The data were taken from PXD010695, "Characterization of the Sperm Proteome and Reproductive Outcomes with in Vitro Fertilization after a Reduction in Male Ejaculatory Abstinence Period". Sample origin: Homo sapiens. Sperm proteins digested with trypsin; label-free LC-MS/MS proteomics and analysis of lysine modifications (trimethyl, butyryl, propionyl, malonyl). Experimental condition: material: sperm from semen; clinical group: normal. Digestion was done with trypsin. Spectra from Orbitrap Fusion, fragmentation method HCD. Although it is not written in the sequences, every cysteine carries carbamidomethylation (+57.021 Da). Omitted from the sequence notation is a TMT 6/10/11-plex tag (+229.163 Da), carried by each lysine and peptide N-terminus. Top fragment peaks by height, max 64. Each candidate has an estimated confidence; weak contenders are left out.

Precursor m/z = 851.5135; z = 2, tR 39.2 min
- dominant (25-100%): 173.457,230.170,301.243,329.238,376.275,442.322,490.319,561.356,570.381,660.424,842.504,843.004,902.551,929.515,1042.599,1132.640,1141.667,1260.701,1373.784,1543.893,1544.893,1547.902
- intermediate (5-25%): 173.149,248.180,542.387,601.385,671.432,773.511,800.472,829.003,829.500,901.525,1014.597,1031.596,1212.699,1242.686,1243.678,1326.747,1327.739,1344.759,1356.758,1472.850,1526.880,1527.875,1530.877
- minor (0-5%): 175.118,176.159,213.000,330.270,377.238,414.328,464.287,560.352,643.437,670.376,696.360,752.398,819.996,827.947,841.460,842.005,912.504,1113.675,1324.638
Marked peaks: intact tag = 230.170, a1 = 301.243, b1 = 329.238, y1 = 376.275, a2 = 414.328, b2 = 442.322, y2 = 490.319, a3 = 542.387, y3 = 561.356, b3 = 570.381, a4 = 643.437, y4 = 660.424, b4 = 671.432, y5 = 773.511, b5 = 800.472, prec-H2O^2+ = 842.504, prec-NH3^2+ = 843.004, a6 = 901.525, y6 = 902.551, b6 = 929.515, a7 = 1014.597, y7 = 1031.596, b7 = 1042.599, a8 = 1113.675, y8 = 1132.640, b8 = 1141.667, b9 = 1212.699, y9-H2O = 1242.686, y9-NH3 = 1243.678, y9 = 1260.701, b10 = 1326.747, b10 M+1 = 1327.739, y10-NH3 = 1356.758, y10 = 1373.784
Match: VLQTEELVANK - firm
Mods: only the fixed ones; Error: +2.7 ppm; Bonds covered: 10 of 10; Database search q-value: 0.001; Protein: Semenogelin-1 (SEMG1, P04279); Observed mass: 1701.012 Da; Specificity: one end was not made by the enzyme; Residues whose order the peaks leave open: none